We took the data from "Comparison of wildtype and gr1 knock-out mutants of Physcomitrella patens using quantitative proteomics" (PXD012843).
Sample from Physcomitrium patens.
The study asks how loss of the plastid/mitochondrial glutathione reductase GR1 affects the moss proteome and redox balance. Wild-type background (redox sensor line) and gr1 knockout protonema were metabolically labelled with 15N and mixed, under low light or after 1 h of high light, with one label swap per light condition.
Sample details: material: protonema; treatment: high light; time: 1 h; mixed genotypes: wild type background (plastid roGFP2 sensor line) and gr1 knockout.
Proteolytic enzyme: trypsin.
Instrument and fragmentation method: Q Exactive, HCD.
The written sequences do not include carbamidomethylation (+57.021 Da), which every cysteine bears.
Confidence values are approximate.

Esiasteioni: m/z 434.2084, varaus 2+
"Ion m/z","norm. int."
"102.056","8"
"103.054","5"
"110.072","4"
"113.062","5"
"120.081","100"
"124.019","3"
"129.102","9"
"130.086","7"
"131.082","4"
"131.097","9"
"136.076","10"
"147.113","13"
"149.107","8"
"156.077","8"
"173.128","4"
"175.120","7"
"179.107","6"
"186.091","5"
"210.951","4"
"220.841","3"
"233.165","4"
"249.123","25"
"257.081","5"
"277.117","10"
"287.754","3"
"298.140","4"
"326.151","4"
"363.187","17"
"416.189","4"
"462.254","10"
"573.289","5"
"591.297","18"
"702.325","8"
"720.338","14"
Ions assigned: y(1) +K = 147.113; y(3) +SE = 363.187; y(4) +V = 462.254; y(5) +E = 591.297; y(6) +E = 720.338; b(2) +FE = 277.117; y(1)-H2O = 129.102; y(1)-NH3 = 130.086; y(5)-H2O = 573.289; y(6)-H2O = 702.325; a(2) = 249.123; imm E = 102.056; imm F = 120.081
Best match: FEEVSEK
Assignment confidence: 98%
PTMs: none | Molecular formula: C38H58N8O15 | Calculated mass: 866.4022 Da | Backbone bonds with an ion: 5 of 6 | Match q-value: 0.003 | Precursor neutral mass: 866.402 Da | Residues the ladder does not order: S5-E6